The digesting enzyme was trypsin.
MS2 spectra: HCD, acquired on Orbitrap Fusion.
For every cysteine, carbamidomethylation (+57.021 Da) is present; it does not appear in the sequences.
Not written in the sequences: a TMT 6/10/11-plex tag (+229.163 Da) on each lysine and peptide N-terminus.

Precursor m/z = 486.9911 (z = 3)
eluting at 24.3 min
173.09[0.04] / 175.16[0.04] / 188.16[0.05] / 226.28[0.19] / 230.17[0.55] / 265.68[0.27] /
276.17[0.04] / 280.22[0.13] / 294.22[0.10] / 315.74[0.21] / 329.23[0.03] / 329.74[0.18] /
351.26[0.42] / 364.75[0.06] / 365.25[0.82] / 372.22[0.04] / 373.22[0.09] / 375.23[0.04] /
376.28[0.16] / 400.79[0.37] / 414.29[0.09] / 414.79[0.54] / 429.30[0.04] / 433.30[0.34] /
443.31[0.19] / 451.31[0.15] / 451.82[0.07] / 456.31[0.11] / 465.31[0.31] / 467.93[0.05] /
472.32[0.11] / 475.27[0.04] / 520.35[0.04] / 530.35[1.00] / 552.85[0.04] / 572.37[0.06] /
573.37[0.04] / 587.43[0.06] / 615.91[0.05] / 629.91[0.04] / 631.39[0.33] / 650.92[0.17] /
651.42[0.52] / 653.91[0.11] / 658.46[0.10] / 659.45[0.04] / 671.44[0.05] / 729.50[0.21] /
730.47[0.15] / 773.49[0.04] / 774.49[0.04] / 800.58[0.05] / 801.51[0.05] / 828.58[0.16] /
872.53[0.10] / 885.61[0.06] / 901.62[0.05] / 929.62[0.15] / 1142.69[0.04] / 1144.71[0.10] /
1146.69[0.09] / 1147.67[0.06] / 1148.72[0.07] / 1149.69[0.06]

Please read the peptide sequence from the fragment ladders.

The precursor sits at m/z 486.9911 with charge 3+, so the neutral mass is 1457.951 Da.

y series, read from the C-terminus, starting from water plus a proton (19.018):
y1 376.28: +357.26 = K(+229.16)
y2 433.30: +57.02 = G
y3 530.35: +97.05 = P
y4 631.39: +101.04 = T
y5 730.47: +99.08 = V
y6 801.51: +71.04 = A
y7 872.53: +71.02 = A
The whole peptide (MH+) lies 586.43 above the last y ion, matching K(+229.16) with the terminal +229.16

Here is the b series, read from the N-terminus and starting from a proton (1.007):
b1 587.43: +586.42 = K(+229.16) with the terminal +229.16
b2 658.46: +71.03 = A
b3 729.50: +71.04 = A
b4 828.58: +99.08 = V
b5 929.62: +101.04 = T
The last b ion falls 511.33 short of MH+ minus water, which corresponds to unidentified residues

Answer: the peptide is KAAVTPGK, with calculated mass 1457.954 Da.

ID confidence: 99%
Labelled peaks:
- y1, 376.28
- y2, 433.30
- y3, 530.35
- y3(2+), 265.68
- y4, 631.39
- y5, 730.47
- y6, 801.51
- y7, 872.53
- b1, 587.43
- b1(2+), 294.22
- b2, 658.46
- b2(2+), 329.74
- b3, 729.50
- b3(2+), 365.25
- b4, 828.58
- b4(2+), 414.79
- b5, 929.62
- b5(2+), 465.31
- b5-H2O(2+), 456.31
- a4, 800.58
- a5, 901.62
- intact tag, 230.17